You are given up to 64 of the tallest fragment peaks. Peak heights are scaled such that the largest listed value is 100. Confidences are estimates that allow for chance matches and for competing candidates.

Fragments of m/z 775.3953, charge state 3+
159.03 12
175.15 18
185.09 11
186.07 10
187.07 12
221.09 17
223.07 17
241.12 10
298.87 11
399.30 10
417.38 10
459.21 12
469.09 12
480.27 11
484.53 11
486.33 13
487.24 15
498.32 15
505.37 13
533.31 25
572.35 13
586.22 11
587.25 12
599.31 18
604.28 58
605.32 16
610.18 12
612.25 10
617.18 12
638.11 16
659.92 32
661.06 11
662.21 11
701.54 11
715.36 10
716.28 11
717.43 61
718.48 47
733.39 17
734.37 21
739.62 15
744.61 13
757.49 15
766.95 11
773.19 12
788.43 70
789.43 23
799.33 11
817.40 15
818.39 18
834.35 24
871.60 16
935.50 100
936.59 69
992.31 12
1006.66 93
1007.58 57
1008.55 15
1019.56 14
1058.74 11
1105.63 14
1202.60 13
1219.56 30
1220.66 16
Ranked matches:
  TFSLANVGADENVAFALANMLR (prob. 90%)
Modifications: none; Elemental formula: C102H162N28O32S; Calculated monoisotopic mass: 2323.1631 Da; Error: +0.4 ppm; Bond coverage: 9 of 21; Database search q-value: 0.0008; Protein: Leiomodin-3 (LMOD3, Q0VAK6); Residues: 286-307; Observed mass: 2323.164 Da; Order not fixed by the main ion series: T1-V7, G8-N12, N19-L21
Labelled peaks: 935.50 (y8), 1006.66 (y9), 788.43 (y7), 936.59 (y8+i), 717.43 (y6), 604.28 (y5), 1007.58 (y9+i), 659.92 (b13(2+)), 1219.56 (b12), 533.31 (y4), 789.43 (y7+i), 175.15 (y1), 733.39 (b7), 221.09 (a2), 605.32 (y5+i), 1220.66 (b12+i), 1105.63 (y10), 610.18 (b12(2+) or y11(2+)), 587.25 (y5-17), 715.36 (b7-18)

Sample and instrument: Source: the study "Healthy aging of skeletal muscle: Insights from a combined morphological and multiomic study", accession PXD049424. Sample: Homo sapiens. Conditions of this sample: material: skeletal muscle biopsy; clinical group: healthy (no neuromuscular disorder); extract: whole tissue protein lysate, tryptic digest. Enzymatic digestion was performed using trypsin. MS/MS on Orbitrap Fusion Lumos, fragmentation by HCD. Expect fragment mass errors of up to 0.5 m/z.